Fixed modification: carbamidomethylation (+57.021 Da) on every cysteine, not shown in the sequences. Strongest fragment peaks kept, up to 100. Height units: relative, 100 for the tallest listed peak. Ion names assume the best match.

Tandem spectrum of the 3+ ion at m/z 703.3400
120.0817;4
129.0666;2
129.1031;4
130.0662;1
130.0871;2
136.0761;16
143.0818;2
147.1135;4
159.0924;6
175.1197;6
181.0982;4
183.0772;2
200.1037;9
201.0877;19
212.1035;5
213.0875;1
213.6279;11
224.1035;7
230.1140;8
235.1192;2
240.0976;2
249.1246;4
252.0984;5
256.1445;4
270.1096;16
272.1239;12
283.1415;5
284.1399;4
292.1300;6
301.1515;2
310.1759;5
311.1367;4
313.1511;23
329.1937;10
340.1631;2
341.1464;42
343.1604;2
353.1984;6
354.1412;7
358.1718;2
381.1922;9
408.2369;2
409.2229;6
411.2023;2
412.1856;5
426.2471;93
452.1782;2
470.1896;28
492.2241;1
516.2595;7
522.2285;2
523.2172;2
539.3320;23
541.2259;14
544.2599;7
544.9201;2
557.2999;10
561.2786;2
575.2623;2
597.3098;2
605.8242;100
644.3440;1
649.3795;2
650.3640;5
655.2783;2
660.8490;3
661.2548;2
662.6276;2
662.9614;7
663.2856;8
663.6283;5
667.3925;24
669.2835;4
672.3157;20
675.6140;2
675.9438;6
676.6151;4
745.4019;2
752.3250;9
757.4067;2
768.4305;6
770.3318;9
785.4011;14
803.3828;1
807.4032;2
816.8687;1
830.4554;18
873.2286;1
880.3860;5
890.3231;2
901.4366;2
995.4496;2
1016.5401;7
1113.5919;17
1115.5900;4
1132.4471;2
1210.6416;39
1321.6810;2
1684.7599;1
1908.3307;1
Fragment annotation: y1 = 175.1197; y3 = 329.1937; y4 = 426.2471; y4²⁺ = 213.6279; y5 = 539.3320; y6 = 667.3925; y7 = 830.4554; y8 = 1016.5401; y9 = 1113.5919; y9²⁺ = 557.2999; y10 = 1210.6416; y10²⁺ = 605.8242; b3 = 270.1096; b4 = 341.1464; b5 = 470.1896; b6 = 541.2259; b7 = 669.2835; b8 = 770.3318; b10 = 995.4496; y4-H2O = 408.2369; y4-NH3 = 409.2229; y6-NH3 = 650.3640; y10-NH3²⁺ = 597.3098; y11-NH3 = 1321.6810; b3-H2O = 252.0984; b5-H2O = 452.1782; b6-H2O = 523.2172; b8-H2O = 752.3250; b9-H2O = 880.3860; a4 = 313.1511; AA internal = 143.0818; AE-H2O internal = 183.0772; AQ internal = 200.1037; AE internal = 201.0877; QT-H2O internal = 212.1035; QT internal = 230.1140; PW-CO internal = 256.1445; AAE internal = 272.1239; AQT-H2O internal = 283.1415; PW internal = 284.1399; YQ internal = 292.1300; AQT internal = 301.1515; QTQ-H2O internal = 340.1631; AAEA internal = 343.1604; QTQ internal = 358.1718; PPW internal = 381.1922; PPWY internal = 544.2599; PWYQ internal = 575.2623; PPWYQ internal = 672.3157; PPWYQL internal = 785.4011; immonium Y = 136.0761; immonium W = 159.0924
Interpretation: (-17.03)-QSAAEAQTQPPWYQLPPGR
Reliability: fairly confident
Mods: cyclisation to pyroglutamate on the N-terminus
Molecular formula: C95H138N26O29
Calculated mass: 2107.0123 Da
Cleavages seen: 15 of 18
Protein's organism: Homo sapiens
Observed mass: 2106.998 Da

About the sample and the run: This sample is of Homo sapiens origin. Fragmentation was done with HCD.